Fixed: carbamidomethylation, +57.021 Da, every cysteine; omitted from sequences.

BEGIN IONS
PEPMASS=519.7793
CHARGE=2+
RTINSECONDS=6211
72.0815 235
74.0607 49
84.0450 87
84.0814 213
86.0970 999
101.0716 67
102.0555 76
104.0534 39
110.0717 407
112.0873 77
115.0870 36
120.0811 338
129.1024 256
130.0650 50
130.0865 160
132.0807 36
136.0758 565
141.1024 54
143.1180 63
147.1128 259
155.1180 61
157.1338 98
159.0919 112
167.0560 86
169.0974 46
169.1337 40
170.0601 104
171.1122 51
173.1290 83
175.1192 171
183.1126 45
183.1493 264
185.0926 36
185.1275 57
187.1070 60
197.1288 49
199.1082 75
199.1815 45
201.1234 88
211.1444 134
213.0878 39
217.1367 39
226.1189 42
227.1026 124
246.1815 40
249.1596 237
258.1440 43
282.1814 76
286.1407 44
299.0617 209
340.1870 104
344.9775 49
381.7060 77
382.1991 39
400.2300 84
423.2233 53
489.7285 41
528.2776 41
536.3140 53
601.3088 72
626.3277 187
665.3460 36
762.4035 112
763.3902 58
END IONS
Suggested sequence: LYPELFEK [0.50]; alternatively LYPEIFEK [0.50]
Fragment assignments for the leading candidate:
m/z 84.0450: imm(E-H2O)
m/z 84.0814: imm(K-NH3)
m/z 86.0970: imm(L/I)
m/z 102.0555: imm(E)
m/z 120.0811: imm(F)
m/z 129.1024: y1-H2O
m/z 130.0865: y1-NH3
m/z 136.0758: imm(Y)
m/z 147.1128: y1
m/z 249.1596: a2
m/z 258.1440: y2-H2O
m/z 340.1870: internal PEL
m/z 381.7060: y6(2+)
m/z 423.2233: y3
m/z 536.3140: y4
m/z 665.3460: y5
m/z 762.4035: y6

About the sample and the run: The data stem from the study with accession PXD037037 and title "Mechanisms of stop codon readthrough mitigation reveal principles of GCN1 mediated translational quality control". The study covers Caenorhabditis elegans and Homo sapiens. Proteins were digested with trypsin. Spectra were recorded on Q Exactive HF using HCD fragmentation.